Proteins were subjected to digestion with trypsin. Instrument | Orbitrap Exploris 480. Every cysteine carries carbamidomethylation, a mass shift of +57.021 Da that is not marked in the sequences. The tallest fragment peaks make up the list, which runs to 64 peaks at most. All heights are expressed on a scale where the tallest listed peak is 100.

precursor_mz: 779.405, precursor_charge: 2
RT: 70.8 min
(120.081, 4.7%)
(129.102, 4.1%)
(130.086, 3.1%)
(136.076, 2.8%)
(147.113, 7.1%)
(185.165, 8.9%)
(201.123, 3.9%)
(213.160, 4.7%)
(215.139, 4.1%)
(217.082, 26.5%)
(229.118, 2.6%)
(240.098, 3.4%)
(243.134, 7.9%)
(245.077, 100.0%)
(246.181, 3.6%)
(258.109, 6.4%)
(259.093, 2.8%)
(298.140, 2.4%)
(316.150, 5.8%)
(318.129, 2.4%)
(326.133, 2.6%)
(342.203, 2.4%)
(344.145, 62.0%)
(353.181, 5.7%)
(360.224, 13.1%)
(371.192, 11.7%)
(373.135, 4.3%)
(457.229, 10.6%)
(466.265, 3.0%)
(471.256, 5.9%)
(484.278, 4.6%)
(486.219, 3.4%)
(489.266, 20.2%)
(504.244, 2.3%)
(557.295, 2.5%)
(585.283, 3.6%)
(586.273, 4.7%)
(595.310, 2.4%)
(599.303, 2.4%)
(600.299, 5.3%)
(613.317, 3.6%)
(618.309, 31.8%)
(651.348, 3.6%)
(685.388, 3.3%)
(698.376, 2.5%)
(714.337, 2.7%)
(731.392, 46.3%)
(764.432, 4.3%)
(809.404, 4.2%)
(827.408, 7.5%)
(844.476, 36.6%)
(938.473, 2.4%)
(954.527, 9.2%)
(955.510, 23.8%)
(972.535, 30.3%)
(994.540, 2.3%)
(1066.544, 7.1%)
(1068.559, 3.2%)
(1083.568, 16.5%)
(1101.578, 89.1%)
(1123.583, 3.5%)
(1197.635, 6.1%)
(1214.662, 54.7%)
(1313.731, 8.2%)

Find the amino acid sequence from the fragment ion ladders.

The precursor's neutral mass is 1556.795 Da, given m/z 779.405 and charge 2+.

Here is the y series, read from the C-terminus and starting from water plus a proton (19.018):
y1 147.113: +128.095 = K
y2 246.181: +99.068 = V
y3 360.224: +114.043 = N
y4 489.266: +129.042 = E
y5 618.309: +129.043 = E
y6 731.392: +113.083 = L/I
y7 844.476: +113.084 = L/I
y8 972.535: +128.059 = Q
y9 1101.578: +129.043 = E
y10 1214.662: +113.084 = L/I
y11 1313.731: +99.069 = V
From the last y ion to the whole peptide (MH+): 244.07 = maybe D + E, or M(+15.99) + P; order not shown

Stepping through the b ions from the N-terminus, beginning from a proton (1.007):
b2 245.077: +244.070 = maybe D + E, or M(+15.99) + P; order not shown
b3 344.145: +99.068 = V
b4 457.229: +113.084 = L/I
b5 586.273: +129.044 = E
b6 714.337: +128.064 = Q
b7 827.408: +113.071 = L/I

The steps fix (244.070 Da)VLEQLLEENVK, where a mass stands for residues that they leave open. L is written for L/I.

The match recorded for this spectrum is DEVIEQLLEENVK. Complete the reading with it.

244.070: DE, 244.070 by calculation
Peptide mass: 1556.793 Da (calculated).

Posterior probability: 99%
Peak identities: 129.102: y1-18, 130.086: y1-17, 147.113: y1, 185.165: internal VI-28, 201.123: internal EV-28, 213.160: internal VI, 215.139: internal IE-28, 217.082: a2, 229.118: internal EV, 240.098: internal EQ-18, 243.134: internal IE, 245.077: b2, 246.181: y2, 258.109: internal EQ, 259.093: internal EE, 316.150: a3, 326.133: b3-18, 342.203: internal EVI, 344.145: b3, 353.181: internal IEQ-18, 360.224: y3, 371.192: internal IEQ, 373.135: internal EEN, 457.229: b4, 471.256: y4-18, 484.278: internal IEQL, 486.219: internal LEEN, 489.266: y4, 586.273: b5, 600.299: y5-18, 618.309: y5, 714.337: b6, 731.392: y6, 809.404: b7-18, 827.408: b7, 844.476: y7, 954.527: y8-18, 955.510: y8-17, 972.535: y8, 1083.568: y9-18, 1101.578: y9, 1197.635: y10-17, 1214.662: y10, 1313.731: y11